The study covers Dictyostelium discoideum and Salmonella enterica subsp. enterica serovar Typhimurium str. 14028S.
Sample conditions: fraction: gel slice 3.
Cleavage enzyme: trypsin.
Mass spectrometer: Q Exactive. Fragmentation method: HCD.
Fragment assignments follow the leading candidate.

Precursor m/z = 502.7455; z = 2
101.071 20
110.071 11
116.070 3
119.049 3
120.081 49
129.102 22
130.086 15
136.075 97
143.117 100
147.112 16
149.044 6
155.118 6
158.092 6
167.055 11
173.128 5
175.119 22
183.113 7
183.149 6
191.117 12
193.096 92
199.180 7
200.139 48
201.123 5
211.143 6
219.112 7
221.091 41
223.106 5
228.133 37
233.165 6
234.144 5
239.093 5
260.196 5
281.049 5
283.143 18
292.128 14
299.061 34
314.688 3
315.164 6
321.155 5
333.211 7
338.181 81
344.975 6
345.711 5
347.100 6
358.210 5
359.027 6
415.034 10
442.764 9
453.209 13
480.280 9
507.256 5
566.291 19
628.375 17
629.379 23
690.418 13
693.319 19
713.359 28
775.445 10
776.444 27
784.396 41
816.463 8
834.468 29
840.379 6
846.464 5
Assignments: y(1) +R (175.12), y(2) +Y (338.18), y(3) +D (453.21), y(4) +I (566.29), y(5) +F (713.36), y(6) +A (784.40), b(2) +GY (221.09), b(3) +A (292.13), y(1)-17 (158.09), y(2)-17 (321.16), a(2) (193.10), internal-AF-28 (191.12), internal-AF (219.11), immonium F (120.08), immonium Y (136.08)
Putative IDs:
1. GYAFIDYR (prob. 99%)
Theoretical neutral mass: 1003.4763 Da
Bonds covered: 6 of 7
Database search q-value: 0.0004
From protein: SAP DNA-binding domain-containing protein (DDB_G0279639, Q54WI5)
Protein positions: 442-449
Protein's organism: Dictyostelium discoideum